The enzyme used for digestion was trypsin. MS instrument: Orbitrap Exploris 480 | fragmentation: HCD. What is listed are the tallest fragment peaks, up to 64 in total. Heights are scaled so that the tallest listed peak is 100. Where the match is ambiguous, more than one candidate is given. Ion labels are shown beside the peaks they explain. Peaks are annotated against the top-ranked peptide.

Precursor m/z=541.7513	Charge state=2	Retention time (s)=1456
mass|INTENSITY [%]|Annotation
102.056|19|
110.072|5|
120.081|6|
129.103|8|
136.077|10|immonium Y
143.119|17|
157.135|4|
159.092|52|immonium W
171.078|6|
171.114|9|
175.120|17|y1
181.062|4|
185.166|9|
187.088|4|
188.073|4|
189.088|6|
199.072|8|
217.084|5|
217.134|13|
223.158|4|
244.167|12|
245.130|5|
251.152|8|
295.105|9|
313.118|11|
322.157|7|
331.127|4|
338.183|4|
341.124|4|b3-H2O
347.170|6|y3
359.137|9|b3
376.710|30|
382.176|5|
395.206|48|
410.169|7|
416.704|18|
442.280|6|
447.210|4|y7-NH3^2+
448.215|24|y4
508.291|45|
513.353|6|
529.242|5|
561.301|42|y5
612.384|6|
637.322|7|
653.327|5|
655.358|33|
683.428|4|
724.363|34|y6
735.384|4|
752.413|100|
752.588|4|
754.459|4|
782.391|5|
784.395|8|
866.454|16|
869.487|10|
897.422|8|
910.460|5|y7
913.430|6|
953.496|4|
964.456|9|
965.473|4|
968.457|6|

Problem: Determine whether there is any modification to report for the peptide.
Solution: Nope.

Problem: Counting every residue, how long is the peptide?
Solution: 9 residues long.

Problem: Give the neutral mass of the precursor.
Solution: Take the m/z, subtract 1.00728, multiply what remains by 2, and you get 1081.488 Da.

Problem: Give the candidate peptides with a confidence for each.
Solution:
1. GDWYLTGDR (99%)
Apparently also in the isolation window: ESNPFLGYR/2 at m/z 541.77, with 217.084: b2 | 331.127: b3 | 338.183: y2 | 395.206: y3 | 508.291: y4 | 655.358: y5 | 752.413: y6 | 866.454: y7